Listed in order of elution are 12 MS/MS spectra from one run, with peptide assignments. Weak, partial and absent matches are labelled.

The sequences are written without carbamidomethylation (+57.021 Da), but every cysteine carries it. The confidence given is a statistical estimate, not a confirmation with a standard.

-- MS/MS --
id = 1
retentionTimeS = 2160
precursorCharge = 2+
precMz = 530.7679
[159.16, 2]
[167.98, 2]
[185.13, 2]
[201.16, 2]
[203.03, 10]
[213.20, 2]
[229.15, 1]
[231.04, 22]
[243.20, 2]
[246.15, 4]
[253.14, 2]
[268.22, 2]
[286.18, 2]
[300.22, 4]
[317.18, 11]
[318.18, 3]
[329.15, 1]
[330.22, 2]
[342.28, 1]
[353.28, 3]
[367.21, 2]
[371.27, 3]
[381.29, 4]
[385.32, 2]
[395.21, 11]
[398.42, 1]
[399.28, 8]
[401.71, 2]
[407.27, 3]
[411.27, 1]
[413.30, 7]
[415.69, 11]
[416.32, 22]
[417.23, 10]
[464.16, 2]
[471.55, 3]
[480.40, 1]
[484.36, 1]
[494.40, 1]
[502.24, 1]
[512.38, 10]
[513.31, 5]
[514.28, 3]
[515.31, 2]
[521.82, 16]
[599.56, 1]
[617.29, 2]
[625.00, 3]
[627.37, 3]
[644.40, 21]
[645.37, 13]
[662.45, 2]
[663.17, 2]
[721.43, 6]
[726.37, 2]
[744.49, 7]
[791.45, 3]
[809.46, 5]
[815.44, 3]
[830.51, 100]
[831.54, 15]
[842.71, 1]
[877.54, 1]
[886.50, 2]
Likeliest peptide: TEWDIVAAR, probability 0.90
Cleavage: one end was not made by the enzyme; Order not fixed by the main ion series: T1-E2, D4-I5, A8-R9
Interpreted peaks: 246.15 (y2) | 317.18 (y3) | 416.32 (y4) | 644.40 (y6) | 830.51 (y7) | 415.69 (y7 2+) | 231.04 (b2) | 417.23 (b3) | 645.37 (b5) | 744.49 (b6) | 815.44 (b7) | 300.22 (y3-NH3) | 512.38 (y5-NH3) | 726.37 (b6-H2O) | 203.03 (a2) | 521.82 (parent-H2O 2+) | 831.54 (y7 M+1)

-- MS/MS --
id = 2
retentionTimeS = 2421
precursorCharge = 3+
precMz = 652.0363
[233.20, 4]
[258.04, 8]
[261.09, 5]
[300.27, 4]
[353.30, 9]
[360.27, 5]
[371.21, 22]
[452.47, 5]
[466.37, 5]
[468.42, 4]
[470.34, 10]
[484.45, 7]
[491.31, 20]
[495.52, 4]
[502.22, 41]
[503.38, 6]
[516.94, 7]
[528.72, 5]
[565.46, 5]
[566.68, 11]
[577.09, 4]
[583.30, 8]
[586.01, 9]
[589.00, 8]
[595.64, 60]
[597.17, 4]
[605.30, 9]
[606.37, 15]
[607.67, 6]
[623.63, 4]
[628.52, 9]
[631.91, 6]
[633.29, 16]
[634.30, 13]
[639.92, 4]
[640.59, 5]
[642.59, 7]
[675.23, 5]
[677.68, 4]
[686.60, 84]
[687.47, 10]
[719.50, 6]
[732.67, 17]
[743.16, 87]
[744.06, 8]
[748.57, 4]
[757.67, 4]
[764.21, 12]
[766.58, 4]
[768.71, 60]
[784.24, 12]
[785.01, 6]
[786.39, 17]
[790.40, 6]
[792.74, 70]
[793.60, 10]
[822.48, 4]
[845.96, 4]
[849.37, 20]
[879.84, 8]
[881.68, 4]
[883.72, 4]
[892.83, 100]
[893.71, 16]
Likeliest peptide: AVSLVLPELKGKLN(+0.98)GGAMR, probability 0.98
Order not fixed by the main ion series: P7-K12, G15-R19
Interpreted peaks: 491.31 (y5) | 606.37 (y6) | 719.50 (y7) | 686.60 (y13 2+) | 743.16 (y14 2+) | 792.74 (y15 2+) | 849.37 (y16 2+) | 566.68 (y16 3+) | 892.83 (y17 2+) | 595.64 (y17 3+) | 628.52 (y18 3+) | 258.04 (b3) | 371.21 (b4) | 470.34 (b5) | 583.30 (b6) | 732.67 (b14 2+) | 353.30 (b4-H2O) | 565.46 (b6-H2O)

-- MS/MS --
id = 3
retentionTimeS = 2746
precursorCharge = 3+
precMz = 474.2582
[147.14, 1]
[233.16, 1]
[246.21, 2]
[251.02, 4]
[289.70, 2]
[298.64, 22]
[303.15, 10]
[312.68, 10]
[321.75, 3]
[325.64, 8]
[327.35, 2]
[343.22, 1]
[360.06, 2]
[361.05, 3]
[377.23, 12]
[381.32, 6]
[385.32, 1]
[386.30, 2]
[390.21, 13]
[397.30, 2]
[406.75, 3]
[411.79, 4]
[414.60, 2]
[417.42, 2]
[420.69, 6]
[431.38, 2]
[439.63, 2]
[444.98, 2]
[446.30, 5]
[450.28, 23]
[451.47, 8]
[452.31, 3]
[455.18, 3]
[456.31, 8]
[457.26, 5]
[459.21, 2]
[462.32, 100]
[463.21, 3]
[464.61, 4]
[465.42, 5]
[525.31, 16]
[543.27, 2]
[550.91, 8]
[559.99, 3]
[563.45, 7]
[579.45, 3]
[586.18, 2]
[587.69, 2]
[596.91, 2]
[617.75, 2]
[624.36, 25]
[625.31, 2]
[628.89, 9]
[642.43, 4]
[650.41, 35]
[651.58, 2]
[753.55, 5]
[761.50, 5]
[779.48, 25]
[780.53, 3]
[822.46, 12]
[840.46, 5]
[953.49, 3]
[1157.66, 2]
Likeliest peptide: EVKDAVESIFGVK, probability 0.99
Cleavage: one end was not made by the enzyme; Order not fixed by the main ion series: E1-A5
Interpreted peaks: 147.14 (y1) | 246.21 (y2) | 303.15 (y3) | 450.28 (y4) | 563.45 (y5) | 650.41 (y6) | 325.64 (y6 2+) | 779.48 (y7) | 390.21 (y7 2+) | 543.27 (b5) | 642.43 (b6) | 321.75 (b6 2+) | 386.30 (b7 2+) | 559.99 (b10 2+) | 761.50 (y7-H2O) | 381.32 (y7-H2O 2+) | 455.18 (b4-NH3) | 525.31 (b5-H2O) | 624.36 (b6-H2O) | 312.68 (b6-H2O 2+) | 377.23 (b7-H2O 2+) | 840.46 (b8-H2O) | 420.69 (b8-H2O 2+) | 953.49 (b9-H2O) | 550.91 (b10-H2O 2+) | 579.45 (b11-H2O 2+) | 628.89 (b12-H2O 2+) | 451.47 (y4 M+1) | 651.58 (y6 M+1) | 780.53 (y7 M+1)

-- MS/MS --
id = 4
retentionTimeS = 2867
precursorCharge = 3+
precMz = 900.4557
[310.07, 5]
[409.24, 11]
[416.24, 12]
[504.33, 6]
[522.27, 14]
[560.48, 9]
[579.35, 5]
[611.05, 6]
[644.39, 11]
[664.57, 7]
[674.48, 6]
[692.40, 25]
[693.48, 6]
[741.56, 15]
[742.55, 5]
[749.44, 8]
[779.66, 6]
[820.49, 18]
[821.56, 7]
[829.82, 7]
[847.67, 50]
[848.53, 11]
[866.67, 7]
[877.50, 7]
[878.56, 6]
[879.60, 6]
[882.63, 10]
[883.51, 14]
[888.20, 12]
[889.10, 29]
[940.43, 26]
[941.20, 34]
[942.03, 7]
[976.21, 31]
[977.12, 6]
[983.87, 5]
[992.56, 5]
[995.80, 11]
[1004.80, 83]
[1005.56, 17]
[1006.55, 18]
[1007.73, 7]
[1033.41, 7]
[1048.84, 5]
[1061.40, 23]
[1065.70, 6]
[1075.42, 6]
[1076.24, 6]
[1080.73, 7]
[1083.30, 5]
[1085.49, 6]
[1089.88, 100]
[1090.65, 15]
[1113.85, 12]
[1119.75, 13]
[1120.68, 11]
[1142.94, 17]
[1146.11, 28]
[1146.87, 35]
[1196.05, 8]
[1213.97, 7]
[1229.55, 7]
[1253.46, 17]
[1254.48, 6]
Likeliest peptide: GHDVIGLGAGEPDFNTPQHIIDAAVR, probability 0.99
Cleavage: one end was not made by the enzyme; Order not fixed by the main ion series: G1-H2, G10-E11, P12-D13, F14-N15, P17-I20, I21-D22, A23-R26
Interpreted peaks: 416.24 (y4) | 644.39 (y6) | 1119.75 (y10) | 560.48 (y10 2+) | 611.05 (y11 2+) | 741.56 (y13 2+) | 847.67 (y15 2+) | 940.43 (y17 2+) | 976.21 (y18 2+) | 1004.80 (y19 2+) | 1061.40 (y20 2+) | 1089.88 (y21 2+) | 1146.11 (y22 2+) | 1196.05 (y23 2+) | 1253.46 (y24 2+) | 310.07 (b3) | 409.24 (b4) | 522.27 (b5) | 579.35 (b6) | 692.40 (b7) | 749.44 (b8) | 820.49 (b9) | 1006.55 (b11) | 1142.94 (b22 2+) | 1080.73 (y21-H2O 2+) | 693.48 (b7 M+1) | 821.56 (b9 M+1) | 1007.73 (b11 M+1) | 1120.68 (y10 M+1)

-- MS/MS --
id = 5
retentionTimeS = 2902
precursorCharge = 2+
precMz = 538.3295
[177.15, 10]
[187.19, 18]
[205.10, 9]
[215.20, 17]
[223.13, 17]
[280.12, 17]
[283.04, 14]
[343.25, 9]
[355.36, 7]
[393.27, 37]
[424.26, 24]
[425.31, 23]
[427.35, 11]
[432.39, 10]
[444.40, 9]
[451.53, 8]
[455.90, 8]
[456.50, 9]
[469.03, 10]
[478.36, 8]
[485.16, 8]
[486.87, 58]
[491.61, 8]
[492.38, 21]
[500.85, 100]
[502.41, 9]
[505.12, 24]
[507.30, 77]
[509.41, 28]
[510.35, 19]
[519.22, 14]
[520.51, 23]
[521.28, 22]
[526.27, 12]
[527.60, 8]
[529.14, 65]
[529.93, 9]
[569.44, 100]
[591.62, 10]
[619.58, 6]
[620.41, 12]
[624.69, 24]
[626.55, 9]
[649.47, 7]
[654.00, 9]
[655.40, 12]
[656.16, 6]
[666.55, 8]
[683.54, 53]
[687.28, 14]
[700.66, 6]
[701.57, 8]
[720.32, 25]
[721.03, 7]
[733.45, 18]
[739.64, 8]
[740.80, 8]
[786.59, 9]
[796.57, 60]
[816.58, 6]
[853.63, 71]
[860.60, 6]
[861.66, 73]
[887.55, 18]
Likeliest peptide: TIKLINIGFG, probability 0.99
Cleavage: one end was not made by the enzyme; Order not fixed by the main ion series: T1-I2
Interpreted peaks: 223.13 (y2) | 280.12 (y3) | 393.27 (y4) | 507.30 (y5) | 620.41 (y6) | 733.45 (y7) | 861.66 (y8) | 215.20 (b2) | 343.25 (b3) | 456.50 (b4) | 569.44 (b5) | 683.54 (b6) | 796.57 (b7) | 853.63 (b8) | 500.85 (b9 2+) | 205.10 (y2-H2O) | 666.55 (b6-NH3) | 187.19 (a2) | 529.14 (parent-H2O 2+)

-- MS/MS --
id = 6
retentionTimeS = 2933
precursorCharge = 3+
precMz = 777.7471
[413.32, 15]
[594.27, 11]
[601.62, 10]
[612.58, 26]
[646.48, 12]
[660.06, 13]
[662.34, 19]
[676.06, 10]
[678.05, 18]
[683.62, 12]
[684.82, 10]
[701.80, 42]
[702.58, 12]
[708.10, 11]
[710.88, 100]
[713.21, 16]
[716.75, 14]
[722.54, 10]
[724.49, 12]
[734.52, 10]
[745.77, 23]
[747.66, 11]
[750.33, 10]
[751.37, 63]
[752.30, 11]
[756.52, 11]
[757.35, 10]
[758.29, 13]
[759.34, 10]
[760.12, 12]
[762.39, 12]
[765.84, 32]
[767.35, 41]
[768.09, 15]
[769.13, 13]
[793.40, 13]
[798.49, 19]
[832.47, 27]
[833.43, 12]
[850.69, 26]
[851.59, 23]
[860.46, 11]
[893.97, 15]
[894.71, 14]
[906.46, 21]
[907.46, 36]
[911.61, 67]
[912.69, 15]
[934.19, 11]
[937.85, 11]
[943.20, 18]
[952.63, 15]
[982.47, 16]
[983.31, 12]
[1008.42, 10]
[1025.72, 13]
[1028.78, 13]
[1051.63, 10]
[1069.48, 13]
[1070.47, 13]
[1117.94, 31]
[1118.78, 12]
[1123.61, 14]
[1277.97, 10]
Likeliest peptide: GKVTIISVIPSIDTGVCDAQ(+0.98)TR, probability 0.85
Order not fixed by the main ion series: G1-I6, S7-V8, P10-I12, G15-V16, C17-Q20, T21-R22
Interpreted peaks: 751.37 (y6) | 907.46 (y8) | 1008.42 (y9) | 1123.61 (y10) | 710.88 (y13 2+) | 767.35 (y14 2+) | 860.46 (y16 2+) | 612.58 (b6) | 798.49 (b8) | 911.61 (b9) | 713.21 (b14 2+) | 1028.78 (b20 2+) | 832.47 (y7-H2O) | 894.71 (b9-NH3) | 662.34 (y12 2+ or b13 2+) | 752.30 (y6 M+1) | 833.43 (y7-H2O M+1) | 912.69 (b9 M+1)

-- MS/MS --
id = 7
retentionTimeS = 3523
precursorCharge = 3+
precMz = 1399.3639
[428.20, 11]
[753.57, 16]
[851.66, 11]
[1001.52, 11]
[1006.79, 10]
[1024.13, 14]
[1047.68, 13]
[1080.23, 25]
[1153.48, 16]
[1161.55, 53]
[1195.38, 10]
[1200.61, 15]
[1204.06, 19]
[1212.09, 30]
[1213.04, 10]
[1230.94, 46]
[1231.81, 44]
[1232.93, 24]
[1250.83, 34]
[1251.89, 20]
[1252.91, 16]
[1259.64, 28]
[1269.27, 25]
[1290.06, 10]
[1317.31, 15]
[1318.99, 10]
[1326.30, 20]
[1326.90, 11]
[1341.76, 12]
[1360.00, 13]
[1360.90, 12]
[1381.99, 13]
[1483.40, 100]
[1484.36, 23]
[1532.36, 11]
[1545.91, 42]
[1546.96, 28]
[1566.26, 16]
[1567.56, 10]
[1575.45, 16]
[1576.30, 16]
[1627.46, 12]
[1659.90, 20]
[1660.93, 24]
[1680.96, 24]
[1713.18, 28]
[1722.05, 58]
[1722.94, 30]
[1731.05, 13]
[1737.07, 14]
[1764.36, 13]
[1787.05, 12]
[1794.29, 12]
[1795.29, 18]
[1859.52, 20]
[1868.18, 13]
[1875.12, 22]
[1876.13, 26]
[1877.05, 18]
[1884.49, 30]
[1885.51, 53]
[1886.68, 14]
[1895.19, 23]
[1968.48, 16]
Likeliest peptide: KGLEPVEPREDYGIAEN(+0.98)FLYTLNGEEPSPIEVEAFNK with an M+1 precursor, probability 0.75; else KGLEPVEPREDYGIAENFLYTLN(+0.98)GEEPSPIEVEAFNK with an M+1 precursor, probability 0.15
Interpreted peaks (best match): 1230.94 (y11) | 1360.00 (y12) | 1545.91 (y14) | 1659.90 (y15) | 1722.05 (y30 2+) | 1884.49 (y33 2+) | 428.20 (b4) | 753.57 (b7) | 1006.79 (b9) | 1250.83 (b11) | 1080.23 (b19 2+) | 1161.55 (b20 2+) | 1212.09 (b21 2+) | 1483.40 (b26 2+) | 1575.45 (b28 2+) | 1341.76 (y12-H2O) | 1713.18 (y30-H2O 2+) | 1885.51 (b34-H2O 2+) | 1231.81 (y11 M+1) | 1251.89 (b11 M+1) | 1360.90 (y12 M+1) | 1546.96 (y14 M+1) | 1660.93 (y15 M+1)

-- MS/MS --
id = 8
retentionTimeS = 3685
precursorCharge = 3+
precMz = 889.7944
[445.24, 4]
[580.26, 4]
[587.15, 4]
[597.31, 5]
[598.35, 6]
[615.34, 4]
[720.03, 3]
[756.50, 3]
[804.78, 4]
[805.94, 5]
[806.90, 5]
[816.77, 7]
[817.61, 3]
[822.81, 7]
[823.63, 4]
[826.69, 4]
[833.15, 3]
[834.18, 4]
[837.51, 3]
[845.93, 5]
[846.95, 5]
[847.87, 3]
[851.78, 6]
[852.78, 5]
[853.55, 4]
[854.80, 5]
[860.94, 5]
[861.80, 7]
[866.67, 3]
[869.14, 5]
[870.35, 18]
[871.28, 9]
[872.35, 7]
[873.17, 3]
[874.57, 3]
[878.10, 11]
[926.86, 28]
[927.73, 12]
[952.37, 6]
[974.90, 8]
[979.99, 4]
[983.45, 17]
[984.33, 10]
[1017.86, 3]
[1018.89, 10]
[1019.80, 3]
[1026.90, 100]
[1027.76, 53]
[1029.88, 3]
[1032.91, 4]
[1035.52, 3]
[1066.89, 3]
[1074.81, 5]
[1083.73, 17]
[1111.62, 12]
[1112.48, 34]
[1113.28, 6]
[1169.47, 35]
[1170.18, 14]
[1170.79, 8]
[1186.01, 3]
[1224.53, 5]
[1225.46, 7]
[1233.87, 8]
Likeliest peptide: NSQDGISLIQ(+0.98)TAEGALTETHAILQR, probability 0.70; else NSQDGISLIQTAEGALTETHAILQ(+0.98)R, probability 0.10; else NSQDGISLIQTAEGALTETHAILQR with an M+1 precursor, probability 0.05
Interpreted peaks (best match): 720.03 (y13 2+) | 805.94 (y15 2+) | 870.35 (y16 2+) | 926.86 (y17 2+) | 983.45 (y18 2+) | 1026.90 (y19 2+) | 1083.73 (y20 2+) | 1112.48 (y21 2+) | 1169.47 (y22 2+) | 1233.87 (y23 2+) | 445.24 (b4) | 597.31 (b6-H2O) | 974.90 (y18-H2O 2+ or y18-NH3 2+)

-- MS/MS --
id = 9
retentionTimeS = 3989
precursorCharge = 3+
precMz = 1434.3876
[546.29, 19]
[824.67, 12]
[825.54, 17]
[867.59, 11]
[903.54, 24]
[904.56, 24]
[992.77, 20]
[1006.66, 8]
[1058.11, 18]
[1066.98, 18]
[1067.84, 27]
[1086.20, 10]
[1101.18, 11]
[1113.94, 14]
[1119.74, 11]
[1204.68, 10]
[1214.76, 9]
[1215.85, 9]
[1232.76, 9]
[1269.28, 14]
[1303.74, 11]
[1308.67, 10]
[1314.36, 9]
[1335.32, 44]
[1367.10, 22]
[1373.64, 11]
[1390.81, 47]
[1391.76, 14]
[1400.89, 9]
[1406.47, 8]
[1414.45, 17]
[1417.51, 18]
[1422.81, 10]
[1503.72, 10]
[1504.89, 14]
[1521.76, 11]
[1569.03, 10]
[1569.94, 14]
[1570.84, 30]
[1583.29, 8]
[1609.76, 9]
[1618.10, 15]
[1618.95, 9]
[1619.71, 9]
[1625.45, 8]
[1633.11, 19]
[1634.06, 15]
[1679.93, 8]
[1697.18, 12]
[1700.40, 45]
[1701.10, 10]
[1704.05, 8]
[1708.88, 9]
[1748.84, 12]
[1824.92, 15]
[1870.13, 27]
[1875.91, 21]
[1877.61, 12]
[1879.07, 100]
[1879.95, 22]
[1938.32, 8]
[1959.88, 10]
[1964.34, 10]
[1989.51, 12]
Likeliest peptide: VRELVVQAGNTGTQDKATDLQ(+0.98)SIQDEISALTDEIDGISNR, probability 0.30; else VRELVVQAGN(+0.98)TGTQDKATDLQSIQDEISALTDEIDGISNR, probability 0.20; else VRELVVQAGNTGTQ(+0.98)DKATDLQSIQDEISALTDEIDGISNR, probability 0.15; else VRELVVQ(+0.98)AGNTGTQDKATDLQSIQDEISALTDEIDGISNR, probability 0.10
Too few site-determining ions to place the modification firmly.
Interpreted peaks (best match): 546.29 (y5) | 903.54 (y8) | 1119.74 (y10) | 1232.76 (y11) | 1303.74 (y12) | 1390.81 (y13) | 1503.72 (y14) | 1875.91 (y17) | 1367.10 (y25 2+) | 1704.05 (y32 2+) | 824.67 (b7) | 1569.03 (b15) | 1697.18 (b16) | 992.77 (b19 2+) | 1113.94 (b21 2+) | 1335.32 (b25 2+) | 1679.93 (b16-NH3) | 1204.68 (b23-H2O 2+) | 867.59 (a8) | 1214.76 (y11-H2O or b34 3+) | 1391.76 (y13 M+1)

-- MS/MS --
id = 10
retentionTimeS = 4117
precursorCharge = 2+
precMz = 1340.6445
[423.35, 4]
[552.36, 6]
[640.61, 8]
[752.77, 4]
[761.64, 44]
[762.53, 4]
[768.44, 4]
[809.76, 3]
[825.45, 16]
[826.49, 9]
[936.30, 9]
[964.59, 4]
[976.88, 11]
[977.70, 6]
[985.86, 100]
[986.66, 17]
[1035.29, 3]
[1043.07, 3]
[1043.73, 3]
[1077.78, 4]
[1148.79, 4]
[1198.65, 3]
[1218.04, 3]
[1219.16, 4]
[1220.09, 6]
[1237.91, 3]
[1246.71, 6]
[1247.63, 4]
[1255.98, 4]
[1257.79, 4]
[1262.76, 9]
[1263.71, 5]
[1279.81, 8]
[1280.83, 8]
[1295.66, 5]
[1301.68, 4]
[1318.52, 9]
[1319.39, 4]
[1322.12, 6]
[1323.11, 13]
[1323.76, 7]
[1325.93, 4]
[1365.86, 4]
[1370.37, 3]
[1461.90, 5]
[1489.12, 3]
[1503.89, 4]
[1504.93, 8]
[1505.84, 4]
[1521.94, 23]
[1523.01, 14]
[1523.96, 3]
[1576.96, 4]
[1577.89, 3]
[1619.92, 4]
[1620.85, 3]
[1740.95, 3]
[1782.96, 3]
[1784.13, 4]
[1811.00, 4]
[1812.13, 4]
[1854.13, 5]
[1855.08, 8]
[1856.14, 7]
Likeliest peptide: AVNFYDVAYDLENALRGSEEFTR with an M+1 precursor, probability 0.70; else AVNFYDVAYDLEN(+0.98)ALRGSEEFTR, probability 0.15
Deamidation and a 13C precursor both add about 1 Da.
Interpreted peaks (best match): 423.35 (y3) | 552.36 (y4) | 768.44 (y6) | 825.45 (y7) | 1279.81 (y11) | 640.61 (y11 2+) | 1521.94 (y13) | 761.64 (y13 2+) | 936.30 (y16 2+) | 985.86 (y17 2+) | 1855.08 (b16) | 964.59 (y8-NH3) | 1148.79 (y10-NH3) | 1262.76 (y11-NH3) | 1503.89 (y13-H2O) | 1504.93 (y13-NH3) | 1619.92 (y14-NH3) | 1782.96 (y15-NH3) | 976.88 (y17-H2O 2+) | 826.49 (y7 M+1) | 1263.71 (y11-NH3 M+1) | 1280.83 (y11 M+1) | 1505.84 (y13-NH3 M+1) | 1523.01 (y13 M+1) | 1620.85 (y14-NH3 M+1) | 1784.13 (y15-NH3 M+1) | 1856.14 (b16 M+1)

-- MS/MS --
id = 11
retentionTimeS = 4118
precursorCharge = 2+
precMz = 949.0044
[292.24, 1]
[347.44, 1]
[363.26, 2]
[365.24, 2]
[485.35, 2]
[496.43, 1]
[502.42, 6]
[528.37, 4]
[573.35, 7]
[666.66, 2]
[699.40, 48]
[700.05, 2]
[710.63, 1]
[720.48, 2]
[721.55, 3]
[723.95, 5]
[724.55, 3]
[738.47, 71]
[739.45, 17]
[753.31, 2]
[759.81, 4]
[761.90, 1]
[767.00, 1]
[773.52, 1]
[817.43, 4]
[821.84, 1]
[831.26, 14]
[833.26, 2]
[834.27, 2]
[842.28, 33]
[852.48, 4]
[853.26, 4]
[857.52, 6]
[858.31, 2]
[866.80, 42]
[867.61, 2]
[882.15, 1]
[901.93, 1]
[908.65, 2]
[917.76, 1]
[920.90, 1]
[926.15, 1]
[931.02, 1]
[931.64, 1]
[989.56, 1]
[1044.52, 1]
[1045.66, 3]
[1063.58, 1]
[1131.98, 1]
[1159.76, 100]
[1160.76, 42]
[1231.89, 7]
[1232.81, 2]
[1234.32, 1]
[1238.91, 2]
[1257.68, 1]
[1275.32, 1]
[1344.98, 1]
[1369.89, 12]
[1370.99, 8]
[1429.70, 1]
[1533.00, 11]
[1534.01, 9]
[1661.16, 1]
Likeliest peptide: DVPQLIWHGLPLYQAF, probability 0.99
Cleavage: one end was not made by the enzyme; Order not fixed by the main ion series: D1-V2, P3-I6, G9-L10, P11-L12
Interpreted peaks: 365.24 (y3) | 528.37 (y4) | 738.47 (y6) | 908.65 (y8) | 1045.66 (y9) | 1231.89 (y10) | 842.28 (y14 2+) | 666.66 (b6) | 852.48 (b7) | 1159.76 (b10) | 1369.89 (b12) | 1533.00 (b13) | 831.26 (b14 2+) | 866.80 (b15 2+) | 721.55 (y6-NH3) | 739.45 (y6 M+1) | 1160.76 (b10 M+1) | 1232.81 (y10 M+1) | 1370.99 (b12 M+1) | 1534.01 (b13 M+1)

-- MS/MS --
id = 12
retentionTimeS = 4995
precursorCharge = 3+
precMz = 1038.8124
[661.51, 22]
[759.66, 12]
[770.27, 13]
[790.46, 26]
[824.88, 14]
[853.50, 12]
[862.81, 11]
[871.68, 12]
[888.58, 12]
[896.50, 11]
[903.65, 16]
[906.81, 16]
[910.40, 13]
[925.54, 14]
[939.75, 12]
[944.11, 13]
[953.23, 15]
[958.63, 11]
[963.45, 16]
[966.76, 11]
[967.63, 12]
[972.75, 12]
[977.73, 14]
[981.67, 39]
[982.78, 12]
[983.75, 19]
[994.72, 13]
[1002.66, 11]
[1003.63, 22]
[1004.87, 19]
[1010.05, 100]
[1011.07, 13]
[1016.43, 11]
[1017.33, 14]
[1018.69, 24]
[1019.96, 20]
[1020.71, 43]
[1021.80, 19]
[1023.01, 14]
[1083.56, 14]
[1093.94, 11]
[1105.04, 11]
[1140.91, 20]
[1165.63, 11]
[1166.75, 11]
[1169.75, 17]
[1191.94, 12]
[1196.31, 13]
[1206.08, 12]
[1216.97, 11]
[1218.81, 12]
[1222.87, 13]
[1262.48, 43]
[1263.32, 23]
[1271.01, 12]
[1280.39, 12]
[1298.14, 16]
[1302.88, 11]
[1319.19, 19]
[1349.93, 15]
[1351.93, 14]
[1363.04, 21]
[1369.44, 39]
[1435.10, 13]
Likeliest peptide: MNMTINEDALN(+0.98)WYKEELDLESGDQVR, probability 0.40; else MNMTINEDALNWYKEELDLESGDQVR with an M+1 precursor, probability 0.05
Deamidation and a 13C precursor both add about 1 Da.
Interpreted peaks (best match): 661.51 (y6) | 790.46 (y7) | 903.65 (y8) | 1018.69 (y9) | 759.66 (y13 2+) | 1319.19 (y22 2+) | 1369.44 (y23 2+) | 1020.71 (b9) | 1002.66 (b9-H2O) | 1262.48 (b21-H2O 2+ or y21 2+) | 1021.80 (b9 M+1)

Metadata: The sample was prepared from Bacillus subtilis subsp. subtilis str. 168. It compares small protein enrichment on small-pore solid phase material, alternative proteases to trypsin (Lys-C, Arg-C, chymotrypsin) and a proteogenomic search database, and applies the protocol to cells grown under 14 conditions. Sample conditions: strain: 168 trp+; material: cells (intracellular proteins); extract: Arg-C digest; method: LTQ Orbitrap Elite, CID. enzyme=trypsin. The experiment used CID for fragmentation. Low-resolution MS/MS; allow 0.5 m/z on fragment masses.